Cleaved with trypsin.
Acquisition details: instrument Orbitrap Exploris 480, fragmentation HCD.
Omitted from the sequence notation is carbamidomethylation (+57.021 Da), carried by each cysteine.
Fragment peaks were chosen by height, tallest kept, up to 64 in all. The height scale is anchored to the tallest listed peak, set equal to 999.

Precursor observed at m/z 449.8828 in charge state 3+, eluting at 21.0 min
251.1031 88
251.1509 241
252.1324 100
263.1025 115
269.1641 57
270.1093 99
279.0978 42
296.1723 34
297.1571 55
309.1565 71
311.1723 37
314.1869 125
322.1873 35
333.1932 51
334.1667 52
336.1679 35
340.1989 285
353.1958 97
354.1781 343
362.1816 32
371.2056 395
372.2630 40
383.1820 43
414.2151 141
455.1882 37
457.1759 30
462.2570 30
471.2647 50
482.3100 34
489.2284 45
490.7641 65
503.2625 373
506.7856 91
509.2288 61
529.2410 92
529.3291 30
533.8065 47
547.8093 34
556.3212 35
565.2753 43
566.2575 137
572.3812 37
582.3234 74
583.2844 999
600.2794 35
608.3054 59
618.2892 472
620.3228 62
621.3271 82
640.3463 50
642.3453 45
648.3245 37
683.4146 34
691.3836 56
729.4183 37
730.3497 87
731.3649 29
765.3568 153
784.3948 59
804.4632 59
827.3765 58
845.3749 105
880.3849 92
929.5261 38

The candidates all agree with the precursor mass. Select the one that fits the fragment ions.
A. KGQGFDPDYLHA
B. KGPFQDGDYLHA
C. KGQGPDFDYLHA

KGQGPDFDYLHA, choice C. b and y ions with a match: 9 for A, 6 for B and 12 for C.

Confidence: 99%
Labelled peaks: 251.1031 int DY-CO | 251.1509 int LH | 252.1324 y4++ | 263.1025 int DF | 270.1093 int GPD | 279.0978 int DY | 296.1723 b3-H2O | 297.1571 b3-NH3 | 314.1869 b3 | 322.1873 y3-H2O | 340.1989 y3 | 353.1958 b4-H2O | 354.1781 b4-NH3 | 371.2056 b4 | 383.1820 y6++ | 414.2151 int YLH | 503.2625 y4 | 529.2410 int DYLH | 565.2753 b6-H2O | 566.2575 b6-NH3 | 583.2844 b6 | 600.2794 y5-H2O | 618.2892 y5 | 730.3497 b7 | 765.3568 y6 | 827.3765 b8-H2O | 845.3749 b8 | 880.3849 y7